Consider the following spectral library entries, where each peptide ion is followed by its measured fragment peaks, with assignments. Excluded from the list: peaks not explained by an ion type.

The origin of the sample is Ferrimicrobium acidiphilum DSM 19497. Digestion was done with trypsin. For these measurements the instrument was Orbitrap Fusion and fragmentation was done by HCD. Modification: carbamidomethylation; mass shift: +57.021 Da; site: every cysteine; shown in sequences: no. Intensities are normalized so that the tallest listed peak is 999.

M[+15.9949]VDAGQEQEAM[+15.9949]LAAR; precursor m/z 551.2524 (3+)
175.120 [257][y1] 219.116 [227][a2] 317.193 [470][y3] 430.278 [466][y4]
433.174 [294][b4] 577.313 [554][y5] 648.353 [999][y6] 777.392 [508][y7]
Confidence in the match: firm